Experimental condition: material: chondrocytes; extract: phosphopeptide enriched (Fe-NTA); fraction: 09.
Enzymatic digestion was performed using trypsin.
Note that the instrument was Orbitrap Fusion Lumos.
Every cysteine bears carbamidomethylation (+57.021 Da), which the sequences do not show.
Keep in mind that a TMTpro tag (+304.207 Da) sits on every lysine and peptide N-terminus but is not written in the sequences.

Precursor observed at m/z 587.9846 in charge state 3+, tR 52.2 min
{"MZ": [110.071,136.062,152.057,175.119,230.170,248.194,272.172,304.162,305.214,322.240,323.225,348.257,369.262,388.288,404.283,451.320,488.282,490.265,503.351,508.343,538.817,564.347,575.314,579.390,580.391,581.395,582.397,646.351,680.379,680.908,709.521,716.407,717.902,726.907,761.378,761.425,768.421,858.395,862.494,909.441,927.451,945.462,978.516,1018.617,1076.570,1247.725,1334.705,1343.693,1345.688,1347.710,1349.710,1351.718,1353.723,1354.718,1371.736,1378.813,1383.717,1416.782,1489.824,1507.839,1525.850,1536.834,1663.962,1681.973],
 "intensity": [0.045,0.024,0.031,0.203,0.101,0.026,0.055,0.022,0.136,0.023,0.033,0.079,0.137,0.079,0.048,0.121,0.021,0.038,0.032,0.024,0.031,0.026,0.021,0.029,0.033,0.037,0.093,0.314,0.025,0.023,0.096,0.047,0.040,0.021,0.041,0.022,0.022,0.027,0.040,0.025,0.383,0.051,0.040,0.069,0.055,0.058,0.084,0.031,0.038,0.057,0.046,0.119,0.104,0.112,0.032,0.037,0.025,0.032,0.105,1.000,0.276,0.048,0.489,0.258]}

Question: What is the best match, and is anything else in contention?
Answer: KPS[Phospho]DASAIER (very high, 99%)

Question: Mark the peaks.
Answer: y(1) 175.119; y(2) 304.162; tag ion 305.214; b(1)++ 369.262; y(4) 488.282; y(5) 575.314; y(6) 646.351; b(8)-H3PO4++ 680.908; a(1) 709.521; y(7) 761.378; y(9)-H3PO4 927.451; b(4)-H3PO4 1018.617; b(7)-H3PO4 1247.725; b(7) 1345.688